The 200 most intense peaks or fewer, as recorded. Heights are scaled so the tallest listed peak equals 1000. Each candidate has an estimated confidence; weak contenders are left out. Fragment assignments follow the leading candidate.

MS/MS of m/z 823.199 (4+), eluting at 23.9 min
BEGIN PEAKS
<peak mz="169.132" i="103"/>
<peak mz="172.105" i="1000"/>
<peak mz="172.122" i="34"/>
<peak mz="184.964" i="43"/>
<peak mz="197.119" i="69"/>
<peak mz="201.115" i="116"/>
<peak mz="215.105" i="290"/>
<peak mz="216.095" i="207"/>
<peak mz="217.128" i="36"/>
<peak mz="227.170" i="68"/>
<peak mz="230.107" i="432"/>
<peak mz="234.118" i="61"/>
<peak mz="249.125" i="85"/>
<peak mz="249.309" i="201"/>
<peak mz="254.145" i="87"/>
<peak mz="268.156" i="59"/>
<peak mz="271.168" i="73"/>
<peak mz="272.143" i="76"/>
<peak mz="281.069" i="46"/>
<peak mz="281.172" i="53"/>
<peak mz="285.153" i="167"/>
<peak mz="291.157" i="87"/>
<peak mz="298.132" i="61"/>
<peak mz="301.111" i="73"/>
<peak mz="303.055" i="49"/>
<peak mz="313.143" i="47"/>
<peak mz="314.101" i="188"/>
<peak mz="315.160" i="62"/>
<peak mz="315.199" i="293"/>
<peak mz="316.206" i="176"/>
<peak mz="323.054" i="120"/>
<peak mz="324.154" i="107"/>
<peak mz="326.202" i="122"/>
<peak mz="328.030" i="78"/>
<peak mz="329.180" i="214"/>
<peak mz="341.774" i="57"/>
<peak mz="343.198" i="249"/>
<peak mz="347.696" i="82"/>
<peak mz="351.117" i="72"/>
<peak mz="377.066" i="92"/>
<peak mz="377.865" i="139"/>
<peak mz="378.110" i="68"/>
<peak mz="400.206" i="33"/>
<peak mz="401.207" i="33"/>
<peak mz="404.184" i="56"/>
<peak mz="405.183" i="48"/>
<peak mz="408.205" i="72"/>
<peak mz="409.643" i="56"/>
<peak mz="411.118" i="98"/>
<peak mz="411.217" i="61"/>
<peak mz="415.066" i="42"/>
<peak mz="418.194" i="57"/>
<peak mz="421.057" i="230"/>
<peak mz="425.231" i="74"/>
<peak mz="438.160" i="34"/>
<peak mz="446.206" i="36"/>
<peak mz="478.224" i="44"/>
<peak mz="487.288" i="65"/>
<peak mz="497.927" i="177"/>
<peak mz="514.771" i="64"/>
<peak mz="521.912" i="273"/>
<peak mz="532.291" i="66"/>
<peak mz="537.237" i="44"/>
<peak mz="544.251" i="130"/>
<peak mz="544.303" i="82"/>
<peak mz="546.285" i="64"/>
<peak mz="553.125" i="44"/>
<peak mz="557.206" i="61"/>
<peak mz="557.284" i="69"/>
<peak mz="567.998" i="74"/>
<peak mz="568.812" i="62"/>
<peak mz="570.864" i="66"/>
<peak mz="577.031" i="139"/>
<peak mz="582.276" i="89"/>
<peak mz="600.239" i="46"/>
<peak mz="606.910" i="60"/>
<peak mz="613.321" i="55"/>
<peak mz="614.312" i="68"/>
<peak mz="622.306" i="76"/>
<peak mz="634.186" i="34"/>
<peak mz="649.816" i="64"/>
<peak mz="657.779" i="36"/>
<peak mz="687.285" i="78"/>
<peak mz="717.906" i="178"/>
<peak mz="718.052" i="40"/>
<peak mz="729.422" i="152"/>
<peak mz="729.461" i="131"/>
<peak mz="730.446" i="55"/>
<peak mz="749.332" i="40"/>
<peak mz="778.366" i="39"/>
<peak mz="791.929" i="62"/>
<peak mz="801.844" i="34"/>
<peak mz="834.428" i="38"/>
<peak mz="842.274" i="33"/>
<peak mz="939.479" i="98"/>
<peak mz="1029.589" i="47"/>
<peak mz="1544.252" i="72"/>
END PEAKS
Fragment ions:
291.16: y(3)
487.29: y(5)
544.30: y(6)
729.42: y(8)
514.77: y(11)^2
230.11: b(3)
343.20: b(4)
557.28: b(6)
939.48: y(10)-H2O
834.43: b(9)-H2O
315.20: a(4)
Peptide call: TGAIVDVPVGDELLGRVVDALGNAIDGKGPVGSK selected as M+1 (confidence 55%)
Observed mass: 3288.767 Da (M+1 peak)

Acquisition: The digest was prepared with trypsin. Dissociation method: CID.